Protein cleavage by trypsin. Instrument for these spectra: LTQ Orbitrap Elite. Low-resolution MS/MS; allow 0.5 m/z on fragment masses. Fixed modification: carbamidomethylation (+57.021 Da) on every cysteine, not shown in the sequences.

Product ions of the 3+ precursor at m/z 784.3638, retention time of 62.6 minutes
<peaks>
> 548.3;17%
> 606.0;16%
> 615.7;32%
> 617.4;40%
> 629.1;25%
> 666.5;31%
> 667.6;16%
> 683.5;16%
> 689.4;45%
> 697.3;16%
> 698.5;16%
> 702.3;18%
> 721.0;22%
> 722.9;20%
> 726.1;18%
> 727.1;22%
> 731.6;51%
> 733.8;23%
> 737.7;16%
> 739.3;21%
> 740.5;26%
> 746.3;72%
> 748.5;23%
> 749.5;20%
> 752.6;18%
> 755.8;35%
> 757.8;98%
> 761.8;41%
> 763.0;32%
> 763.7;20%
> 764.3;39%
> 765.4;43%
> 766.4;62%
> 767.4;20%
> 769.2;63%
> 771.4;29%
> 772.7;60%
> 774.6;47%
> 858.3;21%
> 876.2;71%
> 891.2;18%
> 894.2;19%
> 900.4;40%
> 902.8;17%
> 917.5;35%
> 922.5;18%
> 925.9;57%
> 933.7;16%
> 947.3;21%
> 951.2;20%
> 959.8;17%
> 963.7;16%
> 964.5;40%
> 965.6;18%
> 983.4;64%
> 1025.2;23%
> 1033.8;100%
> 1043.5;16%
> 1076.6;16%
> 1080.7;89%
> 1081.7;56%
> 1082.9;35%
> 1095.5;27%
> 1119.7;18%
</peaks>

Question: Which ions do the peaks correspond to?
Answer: {"y9": 964.5, "y10": 1095.5, "y10++": 548.3, "y13++": 737.7, "y15++": 876.2, "y16++": 925.9, "y17++": 983.4, "y18++": 1033.8, "y18+++": 689.4, "b7": 764.3, "b10": 1119.7, "b11++": 629.1, "b13++": 722.9, "y20+++ or b7-H2O": 746.3, "y9 isotope": 965.6}

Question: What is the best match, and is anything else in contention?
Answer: DGLTDVYNKIHMGNCAENTAK (confident)

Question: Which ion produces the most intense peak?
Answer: m/z: 1033.8 | Ion: y18++ | Description: the last 18 residues (TDVYNKIHMGNCAENTAK), charge 2+

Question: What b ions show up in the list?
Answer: b7, b10, b11 and b13.